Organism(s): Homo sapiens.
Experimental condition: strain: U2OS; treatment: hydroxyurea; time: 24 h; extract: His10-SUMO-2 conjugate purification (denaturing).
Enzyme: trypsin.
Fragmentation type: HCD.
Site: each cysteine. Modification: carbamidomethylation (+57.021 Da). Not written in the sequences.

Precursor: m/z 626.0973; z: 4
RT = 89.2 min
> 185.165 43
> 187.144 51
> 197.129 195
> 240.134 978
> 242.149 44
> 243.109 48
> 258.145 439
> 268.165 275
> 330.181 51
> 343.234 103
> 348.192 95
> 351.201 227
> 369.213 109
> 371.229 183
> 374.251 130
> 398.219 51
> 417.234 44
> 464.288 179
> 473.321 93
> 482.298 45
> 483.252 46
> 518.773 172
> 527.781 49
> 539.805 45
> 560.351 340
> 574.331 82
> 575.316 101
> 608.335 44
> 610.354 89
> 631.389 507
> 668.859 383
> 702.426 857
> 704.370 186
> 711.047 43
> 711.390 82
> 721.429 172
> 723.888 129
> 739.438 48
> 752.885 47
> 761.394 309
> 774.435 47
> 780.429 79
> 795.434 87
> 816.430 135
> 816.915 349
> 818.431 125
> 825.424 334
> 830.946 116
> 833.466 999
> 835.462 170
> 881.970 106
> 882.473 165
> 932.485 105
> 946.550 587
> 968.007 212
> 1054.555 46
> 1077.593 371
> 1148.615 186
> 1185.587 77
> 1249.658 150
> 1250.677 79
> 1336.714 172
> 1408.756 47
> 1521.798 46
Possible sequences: {"GTVLPVATIQNASTAMLMAASVARK": 0.99}
PTMs: none
Formula: C107H189N31O33S2
Error: +3.8 ppm
Source protein: Zinc finger protein 687 (ZNF687, Q8N1G0)
Position in protein: 398-422
Taxon: Homo sapiens
Measured neutral mass: 2500.360 Da
Labelled peaks:
- 833.466: y8
- 240.134: b3-H2O
- 702.426: y7
- 946.550: y9
- 631.389: y6
- 258.145: b3
- 668.859: y13(2+)
- 1077.593: y10
- 816.915: y16-NH3(2+)
- 560.351: y5
- 825.424: y16(2+)
- 761.394: y15(2+)
- 268.165: int. PVA
- 968.007: y19(2+)
- 197.129: int. PV
- 704.370: y14(2+)
- 1148.615: y11
- 371.229: b4
- 1336.714: y13
- 721.429: b8-H2O
- 882.473: y17(2+) 13C
- 1249.658: y12
- 816.430: y8-NH3
- 374.251: y3
- 369.213: int. PVAT
- 881.970: y17(2+)
- 932.485: y18(2+)
- 343.234: a4
- 473.321: y4
- 610.354: int. PVATIQ
- 739.438: b8
- 243.109: int. QN
- 752.885: y15-NH3(2+)
- 1521.798: y15
- 482.298: int. PVATI
- 242.149: int. IQ
- 417.234: y8(2+)
- 711.047: y21(3+)